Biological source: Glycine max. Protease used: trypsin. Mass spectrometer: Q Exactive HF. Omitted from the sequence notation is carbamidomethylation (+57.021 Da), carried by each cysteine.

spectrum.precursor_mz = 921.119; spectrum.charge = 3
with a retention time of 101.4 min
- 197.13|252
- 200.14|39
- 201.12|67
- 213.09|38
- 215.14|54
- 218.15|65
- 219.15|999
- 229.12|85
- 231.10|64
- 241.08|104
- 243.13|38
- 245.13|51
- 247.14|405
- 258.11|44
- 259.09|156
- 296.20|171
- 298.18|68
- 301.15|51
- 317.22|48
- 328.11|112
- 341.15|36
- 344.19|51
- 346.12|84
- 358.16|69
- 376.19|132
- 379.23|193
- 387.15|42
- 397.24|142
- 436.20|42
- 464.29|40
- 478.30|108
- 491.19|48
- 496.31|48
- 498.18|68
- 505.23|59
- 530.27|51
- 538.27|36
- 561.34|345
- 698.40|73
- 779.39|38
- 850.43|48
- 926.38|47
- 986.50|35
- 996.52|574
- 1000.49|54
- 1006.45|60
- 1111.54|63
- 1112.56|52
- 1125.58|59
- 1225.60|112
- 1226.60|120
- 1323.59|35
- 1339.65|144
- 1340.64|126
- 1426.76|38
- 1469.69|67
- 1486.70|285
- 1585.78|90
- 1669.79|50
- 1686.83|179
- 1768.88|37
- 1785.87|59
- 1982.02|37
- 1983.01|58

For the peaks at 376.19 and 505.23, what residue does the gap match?
Here the gap is 129.04, a match for glutamate (E) with its residue mass of 129.04.

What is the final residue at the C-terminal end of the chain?
K, lysine.

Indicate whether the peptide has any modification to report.
Modifications to report: none.

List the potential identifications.
- FVEESSTPVVTVFNNDPSNHPFVAK, probability 0.99

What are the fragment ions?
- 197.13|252 [int. PV]
- 200.14|39 [y2-H2O]
- 201.12|67 [y2-NH3]
- 213.09|38 [int. DP]
- 215.14|54 [n/a]
- 218.15|65 [y2]
- 219.15|999 [a2]
- 229.12|85 [int. VE]
- 231.10|64 [int. EE-CO]
- 241.08|104 [int. EE-H2O]
- 243.13|38 [n/a]
- 245.13|51 [int. PF]
- 247.14|405 [b2]
- 258.11|44 [n/a]
- 259.09|156 [int. EE]
- 296.20|171 [int. PVV]
- 298.18|68 [int. TPV]
- 301.15|51 [n/a]
- 317.22|48 [y3]
- 328.11|112 [int. EES-H2O]
- 341.15|36 [n/a]
- 344.19|51 [n/a]
- 346.12|84 [int. EES]
- 358.16|69 [int. VEE]
- 376.19|132 [b3]
- 379.23|193 [n/a]
- 387.15|42 [n/a]
- 397.24|142 [int. TPVV]
- 436.20|42 [int. PSNH]
- 464.29|40 [y4]
- 478.30|108 [n/a]
- 491.19|48 [int. FNND]
- 496.31|48 [int. PVVTV]
- 498.18|68 [n/a]
- 505.23|59 [b4]
- 530.27|51 [n/a]
- 538.27|36 [n/a]
- 561.34|345 [y5]
- 698.40|73 [y6]
- 779.39|38 [n/a]
- 850.43|48 [n/a]
- 926.38|47 [n/a]
- 986.50|35 [n/a]
- 996.52|574 [y9]
- 1000.49|54 [n/a]
- 1006.45|60 [n/a]
- 1111.54|63 [n/a]
- 1112.56|52 [n/a]
- 1125.58|59 [n/a]
- 1225.60|112 [y11]
- 1226.60|120 [y11 iso1]
- 1323.59|35 [n/a]
- 1339.65|144 [y12]
- 1340.64|126 [n/a]
- 1426.76|38 [n/a]
- 1469.69|67 [y13-NH3]
- 1486.70|285 [y13]
- 1585.78|90 [y14]
- 1669.79|50 [y15-NH3]
- 1686.83|179 [y15]
- 1768.88|37 [y16-NH3]
- 1785.87|59 [y16]
- 1982.02|37 [y18]
- 1983.01|58 [y18 iso1]

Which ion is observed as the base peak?
The peak at m/z 219.15 comes from a2, that is, the first 2 residues (FV), charge 1+, minus CO.

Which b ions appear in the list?
b2, b3 and b4.

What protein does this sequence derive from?
Protein disulfide-isomerase (Gm pdil-1, I7FST9), residues 251 to 275; the same sequence is also encoded elsewhere (other genes: 1).